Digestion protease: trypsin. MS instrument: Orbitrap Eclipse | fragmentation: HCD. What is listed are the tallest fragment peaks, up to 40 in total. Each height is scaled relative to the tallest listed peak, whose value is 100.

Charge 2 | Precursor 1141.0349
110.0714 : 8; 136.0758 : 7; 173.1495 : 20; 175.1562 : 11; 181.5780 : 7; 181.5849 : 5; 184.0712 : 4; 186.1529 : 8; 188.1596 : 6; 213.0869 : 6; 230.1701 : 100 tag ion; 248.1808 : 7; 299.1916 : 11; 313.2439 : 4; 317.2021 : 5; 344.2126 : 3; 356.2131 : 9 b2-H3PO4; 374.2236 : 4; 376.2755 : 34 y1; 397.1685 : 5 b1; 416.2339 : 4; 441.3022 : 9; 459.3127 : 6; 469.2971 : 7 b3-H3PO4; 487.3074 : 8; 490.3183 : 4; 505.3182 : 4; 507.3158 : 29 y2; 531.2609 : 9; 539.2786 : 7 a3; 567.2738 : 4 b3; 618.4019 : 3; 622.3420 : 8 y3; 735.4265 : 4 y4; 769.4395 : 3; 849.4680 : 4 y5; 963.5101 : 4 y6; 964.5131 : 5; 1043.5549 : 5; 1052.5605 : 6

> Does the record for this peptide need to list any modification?
Yes. To be listed: a TMT 6/10/11-plex tag on the N-terminus, phosphorylation on S1, phosphorylation on S5 and a TMT 6/10/11-plex tag on K15.

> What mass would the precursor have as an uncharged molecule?
2280.055 Da, found by subtracting 1.00728 from the m/z and multiplying the difference by 2.

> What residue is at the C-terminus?
The residue is lysine (K).

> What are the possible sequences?
  (tmt)-S(ph)GLVS(ph)NEELNNLDMK(tmt) - secure, 99%

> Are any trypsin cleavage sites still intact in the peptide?
No missed sites.